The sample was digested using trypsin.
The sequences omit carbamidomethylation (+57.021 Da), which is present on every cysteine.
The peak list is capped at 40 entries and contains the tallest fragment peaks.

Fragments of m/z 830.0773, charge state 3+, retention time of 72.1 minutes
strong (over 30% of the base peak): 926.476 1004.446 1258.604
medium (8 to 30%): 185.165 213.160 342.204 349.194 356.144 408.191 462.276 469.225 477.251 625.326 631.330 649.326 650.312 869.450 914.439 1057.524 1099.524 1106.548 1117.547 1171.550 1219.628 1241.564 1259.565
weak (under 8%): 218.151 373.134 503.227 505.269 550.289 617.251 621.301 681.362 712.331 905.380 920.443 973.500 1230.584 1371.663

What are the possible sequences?
1) IVEYGSPEELLSNMGPFYLMAK, 99%

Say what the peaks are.
y8 at 926.48 | y11 at 1258.60 | b9 at 1004.45 | y10 at 1171.55 | y9 at 1057.52 | y7 at 869.45 | b10 at 1117.55 | internal PEE at 356.14 | y4 at 462.28 | b2 at 213.16 | a2 at 185.17 | internal PFY at 408.19 | y3 at 349.19 | y11-17 at 1241.56 | b10-18 at 1099.52 | y5 at 625.33 | b6 at 649.33 | b3 at 342.20 | b4 at 505.27 | y11-17^2+ at 621.30 | y16^2+ at 920.44 | y12 at 1371.66 | y2 at 218.15

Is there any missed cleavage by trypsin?
The peptide contains none.

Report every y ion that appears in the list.
y2, y3, y4, y5, y7, y8, y9, y10, y11, y12 and y16.